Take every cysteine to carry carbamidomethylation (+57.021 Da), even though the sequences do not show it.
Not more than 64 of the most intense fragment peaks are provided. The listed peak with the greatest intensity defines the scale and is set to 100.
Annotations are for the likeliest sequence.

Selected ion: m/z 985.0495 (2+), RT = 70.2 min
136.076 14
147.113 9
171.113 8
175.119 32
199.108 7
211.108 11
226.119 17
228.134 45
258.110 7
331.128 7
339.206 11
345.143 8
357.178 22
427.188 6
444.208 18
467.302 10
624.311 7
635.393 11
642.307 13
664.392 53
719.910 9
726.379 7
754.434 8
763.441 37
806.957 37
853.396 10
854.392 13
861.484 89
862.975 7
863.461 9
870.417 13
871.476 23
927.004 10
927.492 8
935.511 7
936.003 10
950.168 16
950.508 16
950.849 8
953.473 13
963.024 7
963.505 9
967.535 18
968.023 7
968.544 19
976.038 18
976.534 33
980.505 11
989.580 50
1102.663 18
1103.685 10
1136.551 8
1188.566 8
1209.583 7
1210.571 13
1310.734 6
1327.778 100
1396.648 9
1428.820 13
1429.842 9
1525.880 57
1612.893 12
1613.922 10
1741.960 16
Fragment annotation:
mz,ion
1327.778,y11
861.484,y7
1525.880,y13
664.392,y11^2
989.580,y8
228.134,b2
806.957,y14^2
763.441,y13^2
976.534,parent-NH3^2
175.119,y1
871.476,y15^2
357.178,b3
444.208,b4
1102.663,y9
976.038,parent-H2O^2
226.119,int(PQ)
1741.960,y15
136.076,imm. Y
642.307,b6
1428.820,y12
1612.893,y14
635.393,y5
211.108,b2-NH3
980.505,b9
927.004,y16-NH3^2
345.143,int(QES)
171.113,int(PT-CO)
754.434,y13-H2O^2
199.108,int(PT)
258.110,int(QE)
862.975,y15-NH3^2
935.511,y16^2
1310.734,y11-NH3
427.188,b4-NH3
Putative peptide: VQESPTPQIKPEYLALR (very high, 99%)
PTMs: none; Formula: C89H145N23O27; Precursor mass error: +8.3 ppm; Matched intensity: 73%; Protein match: Polynucleotide 5'-hydroxyl-kinase NOL9 (NOL9, Q5SY16); Organism: Homo sapiens; Cleavage: one end was not made by the enzyme

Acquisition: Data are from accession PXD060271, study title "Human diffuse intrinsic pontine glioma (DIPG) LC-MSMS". Sample origin: Homo sapiens. The sample: material: cells; extract: anti-Flag immunoprecipitation. The digesting enzyme was trypsin. Mass spectrometer Q Exactive HF, fragmentation HCD.